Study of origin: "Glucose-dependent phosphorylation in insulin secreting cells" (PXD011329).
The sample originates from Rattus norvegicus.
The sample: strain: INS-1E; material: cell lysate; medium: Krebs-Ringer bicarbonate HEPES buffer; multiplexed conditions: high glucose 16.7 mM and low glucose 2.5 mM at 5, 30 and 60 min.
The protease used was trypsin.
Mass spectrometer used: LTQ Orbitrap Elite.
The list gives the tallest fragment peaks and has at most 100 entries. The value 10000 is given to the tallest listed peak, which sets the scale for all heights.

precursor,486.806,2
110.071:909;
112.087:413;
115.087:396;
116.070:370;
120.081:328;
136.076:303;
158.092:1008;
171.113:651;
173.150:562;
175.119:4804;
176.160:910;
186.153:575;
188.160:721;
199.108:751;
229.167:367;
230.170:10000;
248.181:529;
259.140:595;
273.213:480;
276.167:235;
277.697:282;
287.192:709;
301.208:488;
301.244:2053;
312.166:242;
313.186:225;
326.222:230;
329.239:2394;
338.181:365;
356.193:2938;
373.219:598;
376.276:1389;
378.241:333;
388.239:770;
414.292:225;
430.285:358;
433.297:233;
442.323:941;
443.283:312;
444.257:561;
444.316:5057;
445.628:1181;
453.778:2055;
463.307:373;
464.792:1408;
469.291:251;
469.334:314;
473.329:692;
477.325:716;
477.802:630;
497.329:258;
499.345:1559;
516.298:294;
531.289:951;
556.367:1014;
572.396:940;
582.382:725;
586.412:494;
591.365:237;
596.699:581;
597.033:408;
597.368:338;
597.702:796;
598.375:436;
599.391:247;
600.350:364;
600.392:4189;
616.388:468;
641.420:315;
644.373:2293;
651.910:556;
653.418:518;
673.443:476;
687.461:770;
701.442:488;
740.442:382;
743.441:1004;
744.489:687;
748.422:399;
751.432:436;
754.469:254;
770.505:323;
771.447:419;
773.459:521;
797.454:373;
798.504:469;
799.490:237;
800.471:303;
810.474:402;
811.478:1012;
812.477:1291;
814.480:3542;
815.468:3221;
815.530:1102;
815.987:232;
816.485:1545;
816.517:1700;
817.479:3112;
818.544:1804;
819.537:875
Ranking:
1. [+229.1629]-VLGTPTR (confidence 0.99)
Chemical formula: C40[13C]4H78N11[15N]O12 | Observed mass: 971.597 Da
Matched peaks: Imm-R-NH3 (112.087) | y1-NH3 (158.092) | y1 (175.119) | cleaved tag (230.170) | y2-NH3 (259.140) | y2 (276.167) | a1 (301.244) | b1 (329.239) | y3-NH3 (356.193) | y3 (373.219) | b2 (442.323) | parent-H2O 2+ (477.802) | b3 (499.345) | y5 (531.289) | a4 (572.396) | b4-H2O (582.382) | b4 (600.392) | y6 (644.373)